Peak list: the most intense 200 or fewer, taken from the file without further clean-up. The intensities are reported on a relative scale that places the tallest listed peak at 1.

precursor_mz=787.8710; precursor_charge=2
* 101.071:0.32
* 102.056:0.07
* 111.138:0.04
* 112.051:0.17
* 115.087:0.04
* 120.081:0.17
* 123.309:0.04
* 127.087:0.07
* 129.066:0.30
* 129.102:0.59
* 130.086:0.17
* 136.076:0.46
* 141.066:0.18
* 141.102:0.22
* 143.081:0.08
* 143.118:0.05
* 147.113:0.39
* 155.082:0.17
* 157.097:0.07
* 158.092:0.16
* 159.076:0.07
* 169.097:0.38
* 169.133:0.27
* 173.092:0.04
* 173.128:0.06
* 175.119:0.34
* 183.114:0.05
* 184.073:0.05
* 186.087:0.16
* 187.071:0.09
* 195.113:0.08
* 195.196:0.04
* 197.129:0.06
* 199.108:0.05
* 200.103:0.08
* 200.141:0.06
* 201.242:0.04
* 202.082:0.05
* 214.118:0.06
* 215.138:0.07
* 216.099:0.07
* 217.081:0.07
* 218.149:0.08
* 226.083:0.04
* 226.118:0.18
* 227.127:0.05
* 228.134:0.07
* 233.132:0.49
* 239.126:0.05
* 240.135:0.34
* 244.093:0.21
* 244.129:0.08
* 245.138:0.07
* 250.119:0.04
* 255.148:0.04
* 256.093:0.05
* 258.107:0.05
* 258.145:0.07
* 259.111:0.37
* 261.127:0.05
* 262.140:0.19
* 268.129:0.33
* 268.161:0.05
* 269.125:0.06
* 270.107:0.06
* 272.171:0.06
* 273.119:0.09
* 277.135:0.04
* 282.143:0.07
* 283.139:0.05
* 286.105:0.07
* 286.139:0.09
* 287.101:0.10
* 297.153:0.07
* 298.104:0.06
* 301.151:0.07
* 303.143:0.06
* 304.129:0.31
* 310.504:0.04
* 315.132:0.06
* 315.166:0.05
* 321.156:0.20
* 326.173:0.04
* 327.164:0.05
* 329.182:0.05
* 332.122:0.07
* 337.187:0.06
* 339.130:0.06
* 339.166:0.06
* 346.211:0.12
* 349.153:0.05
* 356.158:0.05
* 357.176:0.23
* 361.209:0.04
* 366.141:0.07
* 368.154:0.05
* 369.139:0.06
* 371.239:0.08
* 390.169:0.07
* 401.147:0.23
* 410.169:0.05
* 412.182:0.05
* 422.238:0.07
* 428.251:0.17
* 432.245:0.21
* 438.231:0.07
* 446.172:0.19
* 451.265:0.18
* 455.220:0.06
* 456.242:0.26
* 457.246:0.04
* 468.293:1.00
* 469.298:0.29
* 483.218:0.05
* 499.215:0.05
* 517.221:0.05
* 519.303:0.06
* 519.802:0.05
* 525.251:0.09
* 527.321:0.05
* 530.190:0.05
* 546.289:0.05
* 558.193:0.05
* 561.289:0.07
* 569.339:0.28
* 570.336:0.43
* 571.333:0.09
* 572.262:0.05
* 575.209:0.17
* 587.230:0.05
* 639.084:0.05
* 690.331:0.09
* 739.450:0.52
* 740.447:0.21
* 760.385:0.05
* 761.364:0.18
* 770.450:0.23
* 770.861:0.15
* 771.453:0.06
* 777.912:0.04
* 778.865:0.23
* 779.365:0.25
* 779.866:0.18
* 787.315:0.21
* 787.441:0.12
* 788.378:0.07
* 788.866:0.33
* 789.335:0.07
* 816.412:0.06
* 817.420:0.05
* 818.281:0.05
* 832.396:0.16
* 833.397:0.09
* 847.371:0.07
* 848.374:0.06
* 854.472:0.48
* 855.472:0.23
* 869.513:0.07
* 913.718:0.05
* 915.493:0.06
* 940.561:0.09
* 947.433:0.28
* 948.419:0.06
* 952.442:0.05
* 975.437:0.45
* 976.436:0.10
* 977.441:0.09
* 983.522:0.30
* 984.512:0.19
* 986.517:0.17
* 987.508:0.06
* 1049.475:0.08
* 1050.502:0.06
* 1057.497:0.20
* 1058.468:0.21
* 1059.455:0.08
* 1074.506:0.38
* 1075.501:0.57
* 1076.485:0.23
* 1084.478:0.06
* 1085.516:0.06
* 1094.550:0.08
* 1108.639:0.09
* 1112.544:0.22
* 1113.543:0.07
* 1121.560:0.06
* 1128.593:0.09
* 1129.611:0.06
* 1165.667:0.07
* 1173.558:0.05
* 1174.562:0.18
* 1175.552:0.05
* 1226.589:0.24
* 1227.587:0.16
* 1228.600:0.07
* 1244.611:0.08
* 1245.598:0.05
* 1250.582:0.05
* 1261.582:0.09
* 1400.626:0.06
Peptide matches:
* GAANSVQDAAQ[Deamidated]EAVDK (confidence 99%)
Elemental formula: C63H103N19O28 | Calculated monoisotopic mass: 1573.7220 Da | Precursor mass error: +3.5 ppm | Intensity explained: 21% | Cleavages seen: 14 of 15 | Protein: Antifreeze protein (D9Q98_007843, A0A9D4THP8) | Organism: Chlorella vulgaris | Observed mass: 1573.727 Da | Stretches of unproven order: G1-A2
Labelled peaks:
ion	m/z
y1	147.113
y2	262.140
y3	361.209
y4	432.245
y5	561.289
y6	690.331
y7	761.364
y8	832.396
y9	947.433
y10	1075.501
y11	1174.562
y12	1261.582
b2	129.066
b3	200.103
y1-H2O	129.102
y1-NH3	130.086
y2-H2O	244.129
y10-NH3	1058.468
b6-NH3	483.218
a2	101.071
parent-H2O++	778.865
parent-NH3++	779.365
internal DAA	258.107
internal ANS	273.119
internal NSV-H2O	283.139
internal AVD	286.139
internal SVQ-H2O	297.153
internal NSV	301.151
internal QDA	315.132
internal SVQ	315.166
immonium E	102.056
parent-NH3++ iso1	779.866
y8 iso1	833.397

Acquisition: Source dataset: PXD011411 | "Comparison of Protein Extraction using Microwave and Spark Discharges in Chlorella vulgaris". Organism(s): Chlorella vulgaris. Conditions of this sample: material: whole cells; treatment: spark discharge; extract: pellet; time: directly processed. The peptides come from proteins digested with trypsin. The instrument in this experiment was Q Exactive; ions were fragmented by HCD.